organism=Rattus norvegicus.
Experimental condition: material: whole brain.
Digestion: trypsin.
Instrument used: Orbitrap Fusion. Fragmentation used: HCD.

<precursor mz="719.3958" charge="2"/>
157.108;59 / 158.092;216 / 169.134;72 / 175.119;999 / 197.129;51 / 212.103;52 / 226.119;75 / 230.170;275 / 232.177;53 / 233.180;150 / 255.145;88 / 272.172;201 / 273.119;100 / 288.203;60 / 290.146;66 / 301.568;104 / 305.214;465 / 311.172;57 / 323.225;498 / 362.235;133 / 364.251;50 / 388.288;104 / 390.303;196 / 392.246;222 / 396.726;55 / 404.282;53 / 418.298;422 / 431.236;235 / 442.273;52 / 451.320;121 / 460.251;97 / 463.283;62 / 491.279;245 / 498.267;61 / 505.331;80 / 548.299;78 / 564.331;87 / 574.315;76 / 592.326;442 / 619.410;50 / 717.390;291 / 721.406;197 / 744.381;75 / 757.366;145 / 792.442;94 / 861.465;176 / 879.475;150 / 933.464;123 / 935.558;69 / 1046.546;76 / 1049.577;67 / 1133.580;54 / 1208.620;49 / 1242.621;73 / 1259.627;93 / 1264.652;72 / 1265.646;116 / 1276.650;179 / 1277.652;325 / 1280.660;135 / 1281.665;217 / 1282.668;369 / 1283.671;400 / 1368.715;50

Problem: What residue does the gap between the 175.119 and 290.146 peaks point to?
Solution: Observed 115.027, residue mass 115.027, matched to aspartate (D).

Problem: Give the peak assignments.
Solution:
y1-H2O+	157.108
y1-NH3+	158.092
y1+	175.119
y2-NH3+	273.119
y2+	290.146
tag ion	305.214
a1+	364.251
b1+	392.246
y4+	460.251
b2+	505.331
y7+	717.390
b4+	721.406
b5+	792.442
b6-H2O+	861.465
b6+	879.475
y9+	933.464
y10+	1046.546
b8+	1049.577

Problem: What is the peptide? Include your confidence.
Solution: [TMTpro]-SLSEASVAVDR
Assignment confidence: 99%

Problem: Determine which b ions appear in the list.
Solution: b1, b2, b4, b5, b6 and b8.